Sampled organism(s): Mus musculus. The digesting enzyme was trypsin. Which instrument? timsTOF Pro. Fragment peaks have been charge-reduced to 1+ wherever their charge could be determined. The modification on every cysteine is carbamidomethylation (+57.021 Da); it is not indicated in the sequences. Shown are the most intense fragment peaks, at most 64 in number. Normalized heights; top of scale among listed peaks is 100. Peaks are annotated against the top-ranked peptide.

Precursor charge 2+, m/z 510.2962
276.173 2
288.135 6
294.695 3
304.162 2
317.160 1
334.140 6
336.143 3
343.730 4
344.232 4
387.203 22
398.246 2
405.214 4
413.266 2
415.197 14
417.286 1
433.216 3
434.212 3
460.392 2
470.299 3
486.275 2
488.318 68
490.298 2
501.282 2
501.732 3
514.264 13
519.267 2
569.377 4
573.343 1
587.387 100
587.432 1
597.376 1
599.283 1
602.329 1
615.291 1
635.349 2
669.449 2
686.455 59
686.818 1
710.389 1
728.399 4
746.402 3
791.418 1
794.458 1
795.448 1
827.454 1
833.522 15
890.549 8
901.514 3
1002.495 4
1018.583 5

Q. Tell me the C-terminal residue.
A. Arginine, symbol R.

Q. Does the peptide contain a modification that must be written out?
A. Yes, this peptide has hydroxyisobutyrylation on K6.

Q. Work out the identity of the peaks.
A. b3 334.14 | y5++ 343.73 | b4-H2O 415.20 | y3 488.32 | b5-H2O 514.26 | y4-H2O 569.38 | y4 587.39 | y5 686.46 | b6-H2O 728.40 | b6 746.40 | y6 833.52 | y7 890.55

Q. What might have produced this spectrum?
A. EGFVVK[hydroxyisobutyryl]VR
Confidence in the match: very likely
Lower-ranked matches: none found

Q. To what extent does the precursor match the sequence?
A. The calculated m/z comes out at 510.2978, for an error of -3.2 ppm.

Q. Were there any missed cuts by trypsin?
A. Missed cleavages: none.

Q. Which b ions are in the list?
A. b3 and b6.